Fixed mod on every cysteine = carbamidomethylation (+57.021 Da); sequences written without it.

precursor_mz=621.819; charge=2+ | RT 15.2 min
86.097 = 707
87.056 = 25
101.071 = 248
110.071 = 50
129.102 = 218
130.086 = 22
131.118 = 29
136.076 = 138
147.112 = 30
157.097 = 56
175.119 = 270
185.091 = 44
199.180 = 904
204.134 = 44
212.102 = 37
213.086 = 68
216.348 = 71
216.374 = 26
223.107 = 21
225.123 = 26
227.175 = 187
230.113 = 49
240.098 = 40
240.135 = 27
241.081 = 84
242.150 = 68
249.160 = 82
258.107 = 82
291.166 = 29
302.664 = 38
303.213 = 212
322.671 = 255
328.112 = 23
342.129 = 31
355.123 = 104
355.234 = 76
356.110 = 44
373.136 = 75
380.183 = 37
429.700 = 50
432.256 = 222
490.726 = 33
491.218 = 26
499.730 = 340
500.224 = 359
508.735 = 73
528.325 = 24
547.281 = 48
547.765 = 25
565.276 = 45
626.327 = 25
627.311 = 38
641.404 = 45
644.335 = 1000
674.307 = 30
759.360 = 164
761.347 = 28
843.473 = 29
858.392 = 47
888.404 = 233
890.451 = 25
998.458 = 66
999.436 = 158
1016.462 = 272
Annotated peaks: 175.119: y1 +R; 303.213: y2 +K; 432.256: y3 +E; 547.281: y4 +D; 644.335: y5 +P; 322.671: y5²⁺; 759.360: y6 +D; 380.183: y6²⁺; 888.404: y7 +E; 1016.462: y8 +Q; 508.735: y8²⁺; 565.276: y9²⁺ +I; 227.175: b2 +LI; 355.234: b3 +Q; 626.327: y5-H2O; 627.311: y5-NH3; 998.458: y8-H2O; 999.436: y8-NH3; 499.730: y8-H2O²⁺; 500.224: y8-NH3²⁺; 199.180: a2; 185.091: internal-DP-CO; 213.086: internal-DP; 230.113: internal-QE-CO; 240.098: internal-QE-H2O; 242.150: internal-IQ; 258.107: internal-QE; 328.112: internal-DPD; 342.129: internal-EDP; 355.123: internal-QED-H2O; 373.136: internal-QED; 86.097: immonium L/I; 101.071: immonium Q
Peptide call: LIQEDPDEKR
Confidence: 99%
Formula: C52H87N15O20 | Cleavages seen: 9 of 9 | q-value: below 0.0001 | Source protein: 26S proteasome non ATPase regulatory subunit 12 (EmuJ_000421800, A0A068Y1P4) | Position in protein: 245-254 | Taxon: Echinococcus multilocularis

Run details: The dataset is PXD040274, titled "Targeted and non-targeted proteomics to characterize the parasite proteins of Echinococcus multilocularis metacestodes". Species: Echinococcus multilocularis. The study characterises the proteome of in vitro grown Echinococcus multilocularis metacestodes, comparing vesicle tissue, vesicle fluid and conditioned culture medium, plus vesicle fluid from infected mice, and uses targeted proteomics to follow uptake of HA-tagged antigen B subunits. Sample details: material: metacestode vesicle tissue; method: nanoLC C18, Q Exactive, data-dependent label-free. Enzymatic digestion was performed using trypsin. Fragmented by HCD.